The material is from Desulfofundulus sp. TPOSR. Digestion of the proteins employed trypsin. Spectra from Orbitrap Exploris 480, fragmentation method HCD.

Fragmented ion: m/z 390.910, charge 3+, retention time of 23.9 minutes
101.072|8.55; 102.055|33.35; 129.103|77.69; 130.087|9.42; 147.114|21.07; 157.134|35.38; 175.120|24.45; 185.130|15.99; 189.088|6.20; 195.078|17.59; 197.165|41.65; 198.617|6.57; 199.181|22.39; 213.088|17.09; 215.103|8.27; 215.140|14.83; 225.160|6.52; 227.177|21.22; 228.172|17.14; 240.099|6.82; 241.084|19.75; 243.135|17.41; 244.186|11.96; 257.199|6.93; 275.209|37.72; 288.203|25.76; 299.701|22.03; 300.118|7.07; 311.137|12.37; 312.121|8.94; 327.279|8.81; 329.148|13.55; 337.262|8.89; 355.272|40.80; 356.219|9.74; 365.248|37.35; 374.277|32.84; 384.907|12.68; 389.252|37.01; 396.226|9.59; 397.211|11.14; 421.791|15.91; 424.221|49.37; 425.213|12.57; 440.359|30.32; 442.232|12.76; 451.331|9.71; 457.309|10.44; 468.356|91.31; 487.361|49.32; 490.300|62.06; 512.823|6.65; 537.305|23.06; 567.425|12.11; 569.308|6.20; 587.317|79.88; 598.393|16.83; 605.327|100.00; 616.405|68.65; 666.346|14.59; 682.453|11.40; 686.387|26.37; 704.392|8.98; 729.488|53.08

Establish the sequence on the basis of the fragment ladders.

Precursor at m/z 390.910 and 3+, hence neutral mass 1169.708 Da.

The y-ion series, read from the C-terminus, with a start of 19.018 (water plus a proton):
y1 147.114: +128.096 = K
y2 275.209: +128.095 = K
y3 374.277: +99.068 = V
y4 487.361: +113.084 = L/I
y5 616.405: +129.044 = E
y6 729.488: +113.083 = L/I
Taking the last y ion from MH+ leaves 441.23 = an open gap

Stepping through the b ions from the N-terminus, beginning from a proton (1.007):
b(n) 329.148: +328.141 = an open gap
b(n) 442.232: +113.084 = L/I

What the steps support is <328.141>LLELVKK; they leave the rest open. Any L could be I.

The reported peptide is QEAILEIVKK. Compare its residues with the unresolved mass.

Gap 328.141 -> QEA (328.138)
The whole peptide comes to 1169.702 Da, against 1169.708 measured.

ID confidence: 0.99
Fragment matches:
a1: 101.072
imm E: 102.055
y1-H2O: 129.103
y1-NH3: 130.087
y1: 147.114
b2-H2O: 240.099
b2-NH3: 241.084
y4^2: 244.186
y2-H2O: 257.199
y2: 275.209
y5-H2O^2: 299.701
b3-H2O: 311.137
b3-NH3: 312.121
b3: 329.148
int. ILE: 356.219
y6^2: 365.248
y3: 374.277
p-H2O^3: 384.907
y7^2: 421.791
b4-H2O: 424.221
b4: 442.232
y8^2: 457.309
y4: 487.361
y9-H2O^2: 512.823
b5-H2O: 537.305
y5-H2O: 598.393
y5: 616.405
b6-H2O: 666.346
y6: 729.488
Probable second peptide in the scan: KIIIVDTTLR [z=3] - y1 175.120, y2 288.203, b3 355.272, y3 389.252, b4 468.356, y4 490.300, b5 567.425, y5 605.327, b6 682.453, y6 704.392